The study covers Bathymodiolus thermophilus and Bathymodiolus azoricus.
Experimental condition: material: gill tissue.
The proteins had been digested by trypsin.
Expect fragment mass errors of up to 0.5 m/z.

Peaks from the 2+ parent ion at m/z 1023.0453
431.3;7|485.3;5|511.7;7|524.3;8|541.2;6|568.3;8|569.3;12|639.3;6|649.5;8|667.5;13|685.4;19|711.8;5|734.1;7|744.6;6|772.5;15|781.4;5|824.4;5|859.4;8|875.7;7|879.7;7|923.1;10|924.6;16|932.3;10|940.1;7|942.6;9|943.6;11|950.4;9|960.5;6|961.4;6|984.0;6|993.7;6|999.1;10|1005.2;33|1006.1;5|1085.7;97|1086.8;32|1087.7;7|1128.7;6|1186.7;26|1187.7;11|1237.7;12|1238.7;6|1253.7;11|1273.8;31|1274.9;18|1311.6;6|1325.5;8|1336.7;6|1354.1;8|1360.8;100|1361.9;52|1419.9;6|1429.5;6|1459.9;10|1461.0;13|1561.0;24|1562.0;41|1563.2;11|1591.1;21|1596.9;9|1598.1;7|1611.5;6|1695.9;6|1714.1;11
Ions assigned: 1360.8 is y13+, 1085.7 is y10+, 1361.9 is y13+ iso1, 1086.8 is y10+ iso1, 1273.8 is y12+, 1186.7 is y11+, 1561.0 is y15+, 685.4 is b8+, 1274.9 is y12+ iso1, 772.5 is b9+, 667.5 is b8-H2O+, 569.3 is b7-NH3+, 1253.7 is b14-H2O+, 1714.1 is b18+, 1187.7 is y11+ iso1, 923.1 is y19++, 1459.9 is y14+, 942.6 is b11-H2O+, 1596.9 is b17-H2O+, 568.3 is b7-H2O+, 431.3 is y4+, 875.7 is y8+, 1598.1 is b17-H2O+ iso1, 960.5 is b11+, 1695.9 is b18-H2O+, 744.6 is a9+, 485.3 is b6+
Peptide call: AEAGGVTVSSTPLTETIVNAK (secure, 99%)
Formula: C87H149N23O33; Monoisotopic mass: 2044.0688 Da; Mass error: +3.5 ppm; Observed mass: 2044.076 Da; Order taken from the database: A1-E2, A3-V6, P12-L13, T14-I17, N19-K21